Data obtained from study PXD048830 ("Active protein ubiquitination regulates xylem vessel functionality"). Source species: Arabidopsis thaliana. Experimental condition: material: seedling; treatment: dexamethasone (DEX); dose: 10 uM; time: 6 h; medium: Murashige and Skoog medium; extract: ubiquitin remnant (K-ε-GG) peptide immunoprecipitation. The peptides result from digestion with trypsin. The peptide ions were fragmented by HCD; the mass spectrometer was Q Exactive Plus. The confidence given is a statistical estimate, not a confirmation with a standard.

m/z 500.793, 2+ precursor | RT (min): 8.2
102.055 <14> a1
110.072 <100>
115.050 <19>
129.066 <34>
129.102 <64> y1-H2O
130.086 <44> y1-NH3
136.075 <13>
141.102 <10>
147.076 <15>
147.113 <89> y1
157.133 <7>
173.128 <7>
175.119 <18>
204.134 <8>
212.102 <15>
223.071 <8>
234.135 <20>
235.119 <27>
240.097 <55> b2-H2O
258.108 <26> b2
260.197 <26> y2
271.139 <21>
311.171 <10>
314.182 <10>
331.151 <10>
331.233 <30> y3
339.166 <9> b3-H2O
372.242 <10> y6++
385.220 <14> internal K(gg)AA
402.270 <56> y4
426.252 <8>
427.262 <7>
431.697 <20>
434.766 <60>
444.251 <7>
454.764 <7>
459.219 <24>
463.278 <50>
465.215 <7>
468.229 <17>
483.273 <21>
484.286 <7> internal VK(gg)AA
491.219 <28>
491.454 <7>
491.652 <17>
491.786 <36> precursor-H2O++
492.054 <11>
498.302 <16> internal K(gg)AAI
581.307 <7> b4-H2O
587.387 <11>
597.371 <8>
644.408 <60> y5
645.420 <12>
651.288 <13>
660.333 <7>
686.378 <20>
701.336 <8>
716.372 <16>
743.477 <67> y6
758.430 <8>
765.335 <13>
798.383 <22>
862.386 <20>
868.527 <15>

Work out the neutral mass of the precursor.
999.571 Da = 2 × (m/z − 1.00728).

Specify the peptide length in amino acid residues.
It has 8 residues.

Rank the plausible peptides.
EQVK(gg)AAIK
Confidence in the match: confident, 99%

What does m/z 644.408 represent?
Ion y5 is the peak at m/z 644.408: the last 5 residues (KAAIK), charge 1+.

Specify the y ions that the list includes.
y1, y2, y3, y4, y5 and y6.

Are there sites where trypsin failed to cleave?
There are none.